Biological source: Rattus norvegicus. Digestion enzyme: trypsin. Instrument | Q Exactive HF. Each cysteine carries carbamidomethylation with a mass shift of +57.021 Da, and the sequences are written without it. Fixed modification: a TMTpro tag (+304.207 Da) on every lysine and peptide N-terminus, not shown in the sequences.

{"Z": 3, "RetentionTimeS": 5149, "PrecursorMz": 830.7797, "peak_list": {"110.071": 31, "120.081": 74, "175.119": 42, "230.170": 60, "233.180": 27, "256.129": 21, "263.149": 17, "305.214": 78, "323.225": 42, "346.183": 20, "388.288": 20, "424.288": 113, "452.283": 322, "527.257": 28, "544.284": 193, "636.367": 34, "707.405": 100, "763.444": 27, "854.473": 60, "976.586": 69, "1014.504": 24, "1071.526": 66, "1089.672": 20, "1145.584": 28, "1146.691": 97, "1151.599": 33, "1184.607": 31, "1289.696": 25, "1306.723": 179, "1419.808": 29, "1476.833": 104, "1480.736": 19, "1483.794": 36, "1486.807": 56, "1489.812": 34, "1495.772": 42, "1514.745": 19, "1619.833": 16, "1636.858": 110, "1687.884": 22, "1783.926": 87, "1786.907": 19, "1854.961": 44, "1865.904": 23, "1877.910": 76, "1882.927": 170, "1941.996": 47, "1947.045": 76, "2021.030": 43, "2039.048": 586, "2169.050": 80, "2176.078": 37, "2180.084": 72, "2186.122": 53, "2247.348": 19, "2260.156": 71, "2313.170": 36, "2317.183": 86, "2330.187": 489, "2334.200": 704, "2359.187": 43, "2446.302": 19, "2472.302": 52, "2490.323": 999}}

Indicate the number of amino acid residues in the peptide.
17 residues long.

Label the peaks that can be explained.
{"y1 +R": 175.119, "y3 +GN": 346.183, "y5 +PT": 544.284, "y6 +K": 976.586, "y7 +L": 1089.672, "y8 +G": 1146.691, "y9 +C": 1306.723, "y10 +I": 1419.808, "y11 +G": 1476.833, "y12 +C": 1636.858, "y13 +F": 1783.926, "y14 +A": 1854.961, "y15 +S": 1941.996, "y16 +P": 2039.048, "b1 +F": 452.283, "b3 +PS": 636.367, "b4 +A": 707.405, "b5 +F": 854.473, "b6 +C": 1014.504, "b7 +G": 1071.526, "b8 +I": 1184.607, "b11 +CGL": 1514.745, "b12 +K": 1947.045, "y5-NH3": 527.257, "y9-NH3": 1289.696, "y12-NH3": 1619.833, "y16-H2O": 2021.030, "a1": 424.288, "precursor": 2490.323, "PSA internal": 256.129, "CGLK internal": 763.444, "imm. F": 120.081, "intact tag": 305.214}

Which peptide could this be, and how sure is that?
1) FPSAFCGICGLKPTGNR - 99%

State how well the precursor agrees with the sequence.
Calculation gives m/z 830.7796, hence an error of +0.2 ppm.